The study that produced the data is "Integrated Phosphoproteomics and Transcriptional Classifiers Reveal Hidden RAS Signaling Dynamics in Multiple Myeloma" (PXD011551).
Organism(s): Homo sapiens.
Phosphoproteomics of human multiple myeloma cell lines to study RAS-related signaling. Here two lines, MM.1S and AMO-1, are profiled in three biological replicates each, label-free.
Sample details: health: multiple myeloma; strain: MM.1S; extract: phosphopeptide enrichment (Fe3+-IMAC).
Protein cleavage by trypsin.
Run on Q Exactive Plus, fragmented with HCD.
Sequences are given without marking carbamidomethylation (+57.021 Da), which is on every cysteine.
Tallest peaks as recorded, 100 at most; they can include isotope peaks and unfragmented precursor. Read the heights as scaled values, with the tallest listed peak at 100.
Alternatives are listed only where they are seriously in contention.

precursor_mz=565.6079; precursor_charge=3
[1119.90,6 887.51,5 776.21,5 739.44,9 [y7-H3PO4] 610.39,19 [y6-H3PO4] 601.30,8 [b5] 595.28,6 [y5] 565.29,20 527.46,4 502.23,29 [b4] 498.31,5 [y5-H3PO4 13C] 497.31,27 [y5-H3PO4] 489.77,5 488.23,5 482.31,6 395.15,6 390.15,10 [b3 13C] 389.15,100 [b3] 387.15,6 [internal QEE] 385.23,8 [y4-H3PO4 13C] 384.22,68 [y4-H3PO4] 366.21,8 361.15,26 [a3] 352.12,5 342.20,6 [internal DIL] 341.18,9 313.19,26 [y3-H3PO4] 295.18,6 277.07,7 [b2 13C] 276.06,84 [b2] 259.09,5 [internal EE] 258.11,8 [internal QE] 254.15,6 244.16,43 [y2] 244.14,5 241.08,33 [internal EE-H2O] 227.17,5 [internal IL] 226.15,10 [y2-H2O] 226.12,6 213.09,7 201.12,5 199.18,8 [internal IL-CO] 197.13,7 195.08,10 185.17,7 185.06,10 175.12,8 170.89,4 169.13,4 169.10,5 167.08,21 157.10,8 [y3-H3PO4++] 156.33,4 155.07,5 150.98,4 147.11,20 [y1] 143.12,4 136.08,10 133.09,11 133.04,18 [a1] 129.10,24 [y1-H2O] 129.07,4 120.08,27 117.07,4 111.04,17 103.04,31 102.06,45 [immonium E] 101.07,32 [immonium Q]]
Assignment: CDILVQEELLAS[+79.9663]PK, probability 0.99
Modifications: phosphorylation on S12
Elemental formula: C70H120N17O27PS
Calculated mass: 1693.7998 Da
Intensity explained: 69%
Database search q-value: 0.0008
From protein: Chromosome alignment-maintaining phosphoprotein 1 (CHAMP1, Q96JM3)
Protein's organism: Homo sapiens
Neutral mass: 1693.802 Da
Order not shown by the fragments: C1-D2, Q6-L9, L10-S12